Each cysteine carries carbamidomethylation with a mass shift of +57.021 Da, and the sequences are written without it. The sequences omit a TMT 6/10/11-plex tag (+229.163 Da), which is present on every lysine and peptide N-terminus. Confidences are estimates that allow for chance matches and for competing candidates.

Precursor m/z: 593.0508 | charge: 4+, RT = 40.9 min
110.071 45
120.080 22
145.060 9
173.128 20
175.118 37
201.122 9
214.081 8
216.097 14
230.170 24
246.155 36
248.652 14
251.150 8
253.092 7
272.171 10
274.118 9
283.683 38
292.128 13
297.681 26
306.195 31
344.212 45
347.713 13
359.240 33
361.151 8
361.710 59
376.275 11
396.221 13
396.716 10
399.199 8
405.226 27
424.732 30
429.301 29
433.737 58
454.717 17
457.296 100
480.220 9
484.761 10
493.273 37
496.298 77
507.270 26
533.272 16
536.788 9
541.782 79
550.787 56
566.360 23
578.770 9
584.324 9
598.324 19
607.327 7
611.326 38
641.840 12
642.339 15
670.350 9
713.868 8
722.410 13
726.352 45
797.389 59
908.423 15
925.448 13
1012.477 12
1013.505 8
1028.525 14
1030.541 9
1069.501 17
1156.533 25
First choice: NLHQSGFSLSGSQADDHIAR, 0.99
Mass error: +0.8 ppm; Bonds covered: 19 of 19; Order not shown by the fragments: none
Annotated peaks: 110.071 (immonium H), 120.080 (immonium F), 145.060 (int. SG), 173.128 (int. SL-CO), 175.118 (y1), 201.122 (int. SL), 216.097 (int. QS), 230.170 (whole tag), 246.155 (y2), 248.652 (y4^2+), 251.150 (int. LH), 253.092 (int. DH), 274.118 (int. SGF-H2O), 292.128 (int. SGF), 297.681 (b3^2+), 344.212 (b1), 359.240 (y3), 361.710 (b4^2+), 396.221 (b5-H2O^2+), 396.716 (b5-NH3^2+), 399.199 (y7^2+), 405.226 (b5^2+), 424.732 (b6-H2O^2+), 429.301 (a2), 433.737 (b6^2+), 454.717 (y8-NH3^2+), 457.296 (b2), 496.298 (y4), 507.270 (b7^2+), 541.782 (b8-H2O^2+), 550.787 (b8^2+), 566.360 (a3), 578.770 (y11^2+), 598.324 (b9-H2O^2+), 607.327 (b9^2+), 611.326 (y5), 641.840 (b10-H2O^2+), 642.339 (b10-H2O^2+ isotope), 670.350 (b11-H2O^2+), 713.868 (b12-H2O^2+), 722.410 (b4), 726.352 (y6), 797.389 (y7), 908.423 (y8-NH3), 925.448 (y8), 1012.477 (y9), 1069.501 (y10), 1156.533 (y11)

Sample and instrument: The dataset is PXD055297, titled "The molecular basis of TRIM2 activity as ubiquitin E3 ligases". Organisms in this study: Homo sapiens and Mus musculus. Recorded for this sample: method: TMT isobaric labelling, high pH reversed-phase fractionation, nanoLC-MS/MS DDA; fraction: fraction 11. Protease: trypsin. Acquired with HCD fragmentation.